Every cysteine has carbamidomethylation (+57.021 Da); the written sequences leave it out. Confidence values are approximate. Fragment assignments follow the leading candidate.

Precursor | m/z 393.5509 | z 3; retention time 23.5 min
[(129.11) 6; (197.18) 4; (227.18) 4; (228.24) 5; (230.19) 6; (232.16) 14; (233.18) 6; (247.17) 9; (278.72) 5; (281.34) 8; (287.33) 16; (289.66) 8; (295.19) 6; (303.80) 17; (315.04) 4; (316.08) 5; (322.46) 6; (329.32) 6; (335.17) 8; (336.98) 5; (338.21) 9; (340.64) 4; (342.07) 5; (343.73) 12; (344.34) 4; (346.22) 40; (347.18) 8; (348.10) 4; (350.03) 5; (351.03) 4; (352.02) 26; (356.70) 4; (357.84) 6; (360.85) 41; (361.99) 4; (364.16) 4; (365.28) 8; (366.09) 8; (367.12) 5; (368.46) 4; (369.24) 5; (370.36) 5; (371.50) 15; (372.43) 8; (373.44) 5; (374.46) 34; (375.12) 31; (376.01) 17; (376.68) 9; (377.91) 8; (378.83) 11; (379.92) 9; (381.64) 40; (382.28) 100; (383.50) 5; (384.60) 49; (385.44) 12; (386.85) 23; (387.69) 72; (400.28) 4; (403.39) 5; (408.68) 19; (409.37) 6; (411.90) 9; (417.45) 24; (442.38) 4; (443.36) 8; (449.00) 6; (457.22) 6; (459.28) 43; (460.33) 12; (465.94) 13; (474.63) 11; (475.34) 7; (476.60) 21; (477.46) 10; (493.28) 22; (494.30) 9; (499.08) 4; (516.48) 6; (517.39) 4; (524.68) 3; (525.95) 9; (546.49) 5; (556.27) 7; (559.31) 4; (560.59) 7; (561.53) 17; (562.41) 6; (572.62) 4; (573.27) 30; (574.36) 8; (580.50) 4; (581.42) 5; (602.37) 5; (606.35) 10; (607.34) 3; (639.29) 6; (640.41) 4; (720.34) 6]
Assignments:
232.16	y2 +GR
346.22	y3 +N
459.28	y4 +L
573.27	y5 +N
287.33	y5 2+
343.73	y6 2+ +I
525.95	y9 2+ +HVQ
365.28	b3 +QHV
493.28	b4 +Q
247.17	b4 2+
606.35	b5 +I
303.80	b5 2+
720.34	b6 +N
360.85	b6 2+
417.45	b7 2+ +L
387.69	parent-H2O 3+
460.33	y4 13C
494.30	b4 13C
574.36	y5 13C
607.34	b5 13C
Candidates:
  QHVQINLNGR | 0.99
Formula: C49H83N19O15

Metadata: Sample details: run type: standard; material: synthetic tryptic peptide pool. MS/MS on Orbitrap Fusion ETD, fragmentation by CID. Fragment m/z values are accurate only to about 0.5. The sample consists of synthetic peptides.